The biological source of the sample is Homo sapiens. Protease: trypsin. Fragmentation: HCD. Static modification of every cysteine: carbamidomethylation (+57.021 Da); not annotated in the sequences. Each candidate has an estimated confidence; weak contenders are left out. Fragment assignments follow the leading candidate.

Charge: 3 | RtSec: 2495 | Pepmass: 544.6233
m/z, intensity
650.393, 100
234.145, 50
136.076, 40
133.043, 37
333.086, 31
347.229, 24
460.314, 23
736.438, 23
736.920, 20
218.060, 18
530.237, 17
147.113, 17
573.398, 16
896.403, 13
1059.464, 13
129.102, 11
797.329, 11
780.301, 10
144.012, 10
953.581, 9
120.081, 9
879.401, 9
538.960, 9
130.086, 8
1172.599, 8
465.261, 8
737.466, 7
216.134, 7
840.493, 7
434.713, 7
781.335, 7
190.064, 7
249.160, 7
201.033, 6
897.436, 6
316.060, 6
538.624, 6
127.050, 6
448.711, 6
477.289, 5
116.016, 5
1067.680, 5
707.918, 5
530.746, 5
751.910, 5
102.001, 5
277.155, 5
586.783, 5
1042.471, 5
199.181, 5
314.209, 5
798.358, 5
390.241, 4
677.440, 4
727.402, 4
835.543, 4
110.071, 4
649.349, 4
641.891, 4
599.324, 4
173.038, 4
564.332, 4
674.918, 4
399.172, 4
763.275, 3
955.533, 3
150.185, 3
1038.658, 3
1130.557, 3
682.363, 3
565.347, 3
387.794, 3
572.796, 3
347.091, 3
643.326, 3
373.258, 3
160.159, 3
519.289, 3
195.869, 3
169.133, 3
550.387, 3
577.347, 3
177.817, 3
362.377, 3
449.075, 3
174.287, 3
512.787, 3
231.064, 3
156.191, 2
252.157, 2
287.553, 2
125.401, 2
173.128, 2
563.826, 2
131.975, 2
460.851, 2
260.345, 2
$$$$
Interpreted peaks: 147.113 (y_1+ +K) | 234.145 (y_2+ +S) | 347.229 (y_3+ +L) | 460.314 (y_4+ +L) | 573.398 (y_5+ +I) | 650.393 (y_12++) | 218.060 (b_2+ +CG) | 333.086 (b_3+ +D) | 797.329 (b_8+) | 399.172 (b_8++) | 896.403 (b_9+ +V) | 448.711 (b_9++) | 1059.464 (b_10+ +Y) | 530.237 (b_10++) | 586.783 (b_11++ +I) | 643.326 (b_12++ +L) | 129.102 (y_1-H2O+) | 130.086 (y_1-NH3+) | 216.134 (y_2-H2O+) | 133.043 (a_1+) | 190.064 (a_2+) | 538.624 (precursor-H2O+++) | 249.160 (internal YI-CO) | 277.155 (internal YI) | 314.209 (internal LLS) | 390.241 (internal YIL) | 136.076 (immonium Y) | 538.960 (precursor-H2O+++ isotope)
Plausible peptides:
1. CGDPRGPGVYILLSK | firm
Modified residues: only the fixed ones
Elemental formula: C72H118N20O21S
Calculated monoisotopic mass: 1630.8501 Da
Precursor mass error: -1.2 ppm
Explained intensity: 59%
Source protein: Granzyme A (GZMA, P12544)
Residues: 234-248
Protein's organism: Homo sapiens
Precursor neutral mass: 1630.848 Da